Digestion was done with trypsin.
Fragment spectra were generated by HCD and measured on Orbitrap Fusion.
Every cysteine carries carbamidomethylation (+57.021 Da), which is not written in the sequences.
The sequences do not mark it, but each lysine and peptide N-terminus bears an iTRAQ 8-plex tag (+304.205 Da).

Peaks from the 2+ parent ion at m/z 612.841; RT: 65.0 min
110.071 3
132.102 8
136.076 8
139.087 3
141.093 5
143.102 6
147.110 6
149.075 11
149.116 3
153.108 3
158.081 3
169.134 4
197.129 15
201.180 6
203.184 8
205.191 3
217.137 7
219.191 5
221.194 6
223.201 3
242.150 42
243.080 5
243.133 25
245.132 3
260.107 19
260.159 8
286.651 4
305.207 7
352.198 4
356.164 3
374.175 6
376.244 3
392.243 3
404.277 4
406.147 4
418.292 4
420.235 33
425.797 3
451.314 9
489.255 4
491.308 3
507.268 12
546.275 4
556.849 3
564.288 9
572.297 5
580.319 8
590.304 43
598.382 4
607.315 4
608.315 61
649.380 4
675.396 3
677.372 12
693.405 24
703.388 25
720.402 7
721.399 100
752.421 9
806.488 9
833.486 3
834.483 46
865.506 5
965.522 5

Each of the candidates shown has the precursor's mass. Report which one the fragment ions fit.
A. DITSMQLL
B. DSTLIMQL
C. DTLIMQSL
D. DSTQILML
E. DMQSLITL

It is B, DSTLIMQL. Compare the matched b and y ions: 3 for A, 8 for B, 2 for C, 4 for D and 2 for E.

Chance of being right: 0.99
Fragment annotation:
y1 +L	132.102
y2 +Q	260.159
b1 +D	420.235
b2 +S	507.268
b3 +T	608.315
b4 +L	721.399
b5 +I	834.483
b6 +M	965.522
y2-H2O	242.150
y2-NH3	243.133
y3-NH3	374.175
b2-H2O	489.255
b3-H2O	590.304
b4-H2O	703.388
a1	392.243
a3	580.319
a4	693.405
a5	806.488
internal IM-CO	217.137
internal IM	245.132
internal MQ	260.107